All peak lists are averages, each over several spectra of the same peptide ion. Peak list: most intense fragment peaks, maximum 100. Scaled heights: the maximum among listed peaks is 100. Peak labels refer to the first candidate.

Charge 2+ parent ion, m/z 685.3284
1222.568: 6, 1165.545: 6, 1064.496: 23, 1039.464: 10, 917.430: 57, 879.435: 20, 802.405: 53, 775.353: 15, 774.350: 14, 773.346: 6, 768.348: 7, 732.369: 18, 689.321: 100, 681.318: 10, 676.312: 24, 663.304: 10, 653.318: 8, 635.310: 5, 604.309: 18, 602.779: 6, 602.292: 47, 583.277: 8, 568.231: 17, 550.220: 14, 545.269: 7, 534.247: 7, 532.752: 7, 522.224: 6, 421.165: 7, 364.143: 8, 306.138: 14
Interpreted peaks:
| m/z | ion |
|---|---|
| 545.269 | y(4) |
| 602.292 | y(5) |
| 689.321 | y(6) |
| 802.405 | y(7) |
| 917.430 | y(8) |
| 1064.496 | y(9) |
| 532.752 | y(9)++ |
| 1165.545 | y(10) |
| 583.277 | y(10)++ |
| 1222.568 | y(11) |
| 306.138 | b(3) |
| 568.231 | b(5) |
| 681.318 | b(6) |
| 768.348 | b(7) |
| 602.779 | y(11)-H2O++ |
| 550.220 | b(5)-H2O |
| 663.304 | b(6)-H2O |
| 653.318 | a(6) |
| 676.312 | prec-H2O++ |
| 364.143 | internal-TFD |
| 421.165 | internal-GTFD |
Sequence: FGTFDLSGNQQR (secure, 99%)
Calculated mass: 1368.6422 Da; Share of listed intensity explained: 79%

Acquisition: The material is from Zea mays. Fragmented by CID.